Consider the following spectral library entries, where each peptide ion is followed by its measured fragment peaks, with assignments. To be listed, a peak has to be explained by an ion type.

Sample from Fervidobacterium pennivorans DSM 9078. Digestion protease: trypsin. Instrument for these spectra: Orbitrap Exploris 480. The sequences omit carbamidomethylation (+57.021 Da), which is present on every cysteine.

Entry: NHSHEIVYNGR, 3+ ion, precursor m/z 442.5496
136.076(999) <imm. Y>; 158.093(135) <y1-NH3+>; 175.119(647) <y1+>; 238.604(152) <b4++>; 252.109(164) <b2+>; 303.125(285) <b5++>; 346.181(304) <y3+>; 359.666(121) <b6++>
476.197(171) <b4+>; 509.247(925) <y4+>; 605.241(359) <b5+>; 608.315(724) <y5+>; 721.403(183) <y6+>
Confidence in the match: 99%

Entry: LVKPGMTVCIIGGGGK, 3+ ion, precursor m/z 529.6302
129.102(999) <y1-H2O+>; 130.086(123) <y1-NH3+>; 133.043(276) <imm. C(cam)>; 147.113(221) <y1+>; 185.165(477) <a2+>; 186.123(125) <y2-H2O+>; 213.160(236) <b2+>; 284.196(190) <IIG internal>
318.177(124) <y4+>; 375.197(634) <y5+>; 488.283(509) <y6+>; 601.367(276) <y7+>; 709.401(120) <b7-H2O+>; 727.411(140) <b7+>; 761.394(403) <y8+>; 826.486(101) <b8+>
Confidence in the match: 99%

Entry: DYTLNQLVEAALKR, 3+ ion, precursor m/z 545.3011
136.076(389) <imm. Y>; 175.119(140) <y1+>; 187.144(217) <TL-CO internal>; 197.129(34) <TL-H2O internal>; 215.139(80) <TL internal>; 228.134(41) <LN internal>; 229.117(39) <VE internal>; 243.109(207) <NQ internal>
251.103(999) <a2+>; 279.098(165) <b2+>; 279.690(33) <y5++>; 342.205(32) <LVE internal>; 356.193(135) <LNQ internal>; 362.134(76) <b3-H2O+>; 380.144(72) <b3+>; 393.746(37) <y7++>
416.301(50) <y3+>; 457.239(33) <TLNQ internal>; 487.338(76) <y4+>; 505.313(45) <y9-H2O++>; 505.807(63) <y9-NH3++>; 558.373(173) <y5+>; 571.340(119) <y10++>; 627.878(55) <y11++>
669.407(43) <y6-H2O+>; 670.394(36) <y6-NH3+>; 678.406(63) <y12++>; 687.416(440) <y6+>; 717.320(56) <b6-H2O+>; 786.485(458) <y7+>; 899.568(282) <y8+>; 1010.608(35) <y9-NH3+>
1027.632(83) <y9+>; 1141.674(82) <y10+>
Confidence in the match: 99%

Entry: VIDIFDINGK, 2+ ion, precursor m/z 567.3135
120.080(114) <imm. F>; 129.102(999) <y1-H2O+>; 130.086(51) <y1-NH3+>; 147.113(97) <y1+>; 185.164(994) <a2+>; 186.123(134) <y2-H2O+>; 204.134(68) <y2+>; 213.160(213) <b2+>
301.151(76) <y3-NH3+>; 318.177(274) <y3+>; 328.187(275) <b3+>; 376.186(82) <DIF internal>; 431.260(147) <y4+>; 491.214(199) <DIFD internal>; 546.289(119) <y5+>; 693.355(285) <y6+>
806.437(129) <y7+>; 904.445(72) <y8-NH3+>; 921.467(493) <y8+>; 1034.552(52) <y9+>
Confidence in the match: 99%

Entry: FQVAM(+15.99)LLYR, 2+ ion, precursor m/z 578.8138
120.081(999) <imm. F>; 136.075(267) <imm. Y>; 175.119(206) <y1+>; 259.108(104) <b2-NH3+>; 276.134(352) <b2+>; 299.171(448) <QVA internal>; 564.344(41) <y4+>; 711.392(70) <y5+>
718.424(210) <y6-CH4SO+>; 782.423(150) <y6+>; 881.488(210) <y7+>
Confidence in the match: 99%